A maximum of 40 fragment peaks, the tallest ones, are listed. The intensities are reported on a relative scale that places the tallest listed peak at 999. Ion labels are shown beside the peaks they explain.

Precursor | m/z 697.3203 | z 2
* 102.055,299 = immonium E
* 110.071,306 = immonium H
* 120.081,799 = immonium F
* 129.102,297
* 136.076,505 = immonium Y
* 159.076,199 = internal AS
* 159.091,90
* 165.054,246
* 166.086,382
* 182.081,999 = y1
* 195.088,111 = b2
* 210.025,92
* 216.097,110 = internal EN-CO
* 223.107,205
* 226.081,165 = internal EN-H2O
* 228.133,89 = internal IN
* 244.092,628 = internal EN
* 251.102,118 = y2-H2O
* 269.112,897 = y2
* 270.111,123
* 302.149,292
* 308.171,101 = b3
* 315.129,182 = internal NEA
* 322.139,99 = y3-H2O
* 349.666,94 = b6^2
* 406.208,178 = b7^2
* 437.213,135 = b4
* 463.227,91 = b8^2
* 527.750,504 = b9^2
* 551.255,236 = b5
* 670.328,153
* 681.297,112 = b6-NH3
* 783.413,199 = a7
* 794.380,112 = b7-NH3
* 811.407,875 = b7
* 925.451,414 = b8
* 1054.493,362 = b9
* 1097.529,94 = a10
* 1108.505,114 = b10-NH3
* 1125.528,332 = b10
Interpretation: HGIENFINEASY - 99%
PTMs: none | Elemental formula: C62H88N16O21 | Precursor mass error: -3.5 ppm | Bond coverage: 10 of 11 | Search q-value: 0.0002 | Measured neutral mass: 1392.626 Da | Residues the ladder does not order: H1-G2

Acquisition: The sample was prepared from Homo sapiens. Experimental condition: material: prefrontal cortex, sarkosyl-insoluble filament extract; clinical group: FTLD-TDP type C; extract: sarkosyl-insoluble, chymotrypsin digest; fraction: 4. Protease for the digest: chymotrypsin. Instrument: Q Exactive Plus, HCD.